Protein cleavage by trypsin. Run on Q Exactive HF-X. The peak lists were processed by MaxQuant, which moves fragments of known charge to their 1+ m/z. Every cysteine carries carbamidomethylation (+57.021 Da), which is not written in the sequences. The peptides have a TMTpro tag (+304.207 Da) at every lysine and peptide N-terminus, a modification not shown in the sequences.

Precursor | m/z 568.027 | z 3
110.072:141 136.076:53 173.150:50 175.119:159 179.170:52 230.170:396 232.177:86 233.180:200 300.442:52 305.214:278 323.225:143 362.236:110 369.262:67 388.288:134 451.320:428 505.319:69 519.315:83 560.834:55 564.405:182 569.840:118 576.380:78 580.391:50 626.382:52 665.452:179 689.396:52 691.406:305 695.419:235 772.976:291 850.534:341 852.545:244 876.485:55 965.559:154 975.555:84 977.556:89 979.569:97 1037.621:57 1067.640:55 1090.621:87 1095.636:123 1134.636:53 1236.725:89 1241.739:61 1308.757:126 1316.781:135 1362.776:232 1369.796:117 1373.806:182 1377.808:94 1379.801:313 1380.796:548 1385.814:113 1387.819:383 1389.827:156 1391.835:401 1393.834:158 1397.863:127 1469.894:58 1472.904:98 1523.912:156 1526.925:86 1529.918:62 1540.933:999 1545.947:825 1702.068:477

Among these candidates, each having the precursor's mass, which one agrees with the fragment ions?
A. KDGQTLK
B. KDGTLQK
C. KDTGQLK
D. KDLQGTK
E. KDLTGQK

Choice A (KDGQTLK). How many b and y ions does each candidate match? 11 for A, 6 for B, 8 for C, 6 for D and 6 for E.

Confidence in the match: 99%
Fragment assignments:
1702.068 → prec
451.320 → y1
850.534 → y5
305.214 → whole tag
852.545 → b2
564.405 → y2
665.452 → y3
965.559 → y6
569.840 → b5^2
519.315 → b4^2
369.262 → b1^2
1037.621 → b4
560.834 → b5-H2O^2
626.382 → b6^2